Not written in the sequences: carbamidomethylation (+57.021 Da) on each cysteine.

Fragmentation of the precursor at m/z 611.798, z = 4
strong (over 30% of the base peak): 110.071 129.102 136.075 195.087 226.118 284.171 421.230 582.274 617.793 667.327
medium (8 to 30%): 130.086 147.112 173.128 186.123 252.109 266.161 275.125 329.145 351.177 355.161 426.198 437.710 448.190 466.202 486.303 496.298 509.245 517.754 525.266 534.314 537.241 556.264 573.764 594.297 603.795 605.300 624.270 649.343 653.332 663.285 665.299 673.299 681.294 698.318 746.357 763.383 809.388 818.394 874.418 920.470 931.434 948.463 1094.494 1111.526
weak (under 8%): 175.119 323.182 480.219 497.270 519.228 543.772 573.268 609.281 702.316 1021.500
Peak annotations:
* 147.112 = y1 +K
* 284.171 = y2 +H
* 421.230 = y3 +H
* 534.314 = y4 +I
* 649.343 = y5 +D
* 763.383 = y6 +N
* 948.463 = y8 +GQ
* 1111.526 = y9 +Y
* 556.264 = y9++
* 818.394 = y14++
* 195.087 = b2 +HG
* 252.109 = b3 +G
* 351.177 = b4 +V
* 466.202 = b5 +D
* 537.241 = b6 +A
* 624.270 = b7 +S
* 681.294 = b8 +G
* 809.388 = b9 +K
* 517.754 = b11++ +PQ
* 582.274 = b12++ +E
* 617.793 = b13++ +A
* 667.327 = b14++ +V
* 129.102 = y1-H2O
* 130.086 = y1-NH3
* 266.161 = y2-H2O
* 746.357 = y6-NH3
* 874.418 = y7-NH3
* 437.710 = y7-NH3++
* 931.434 = y8-NH3
* 1094.494 = y9-NH3
* 448.190 = b5-H2O
* 519.228 = b6-H2O
* 663.285 = b8-H2O
* 509.245 = b11-NH3++
* 573.268 = b12-H2O++
* 573.764 = b12-NH3++
* 609.281 = b13-NH3++
* 323.182 = a4
* 186.123 = int. GK
* 226.118 = int. PQ
* 275.125 = int. HH
* 329.145 = int. QEA
* 355.161 = int. PQE
* 426.198 = int. PQEA
* 480.219 = int. NDIH
* 525.266 = int. PQEAV
* 110.071 = immonium H
* 136.075 = immonium Y
Possible peptides:
1) HGGVDASGKPQEAVYGQNDIHHK, probability 0.99
Mods: none
Cleavages seen: 19 of 22
Observed mass: 2443.163 Da
Order not fixed by the main ion series: H1-G2, P10-Q11, G16-Q17

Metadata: Organism: Homo sapiens. Recorded for this sample: clinical group: histologically normal; time: adult; material: B cells; extract: basic reversed-phase peptide fractionation; method: basic reversed-phase fractionation, LTQ Orbitrap Elite; fraction: 18. These are HCD spectra.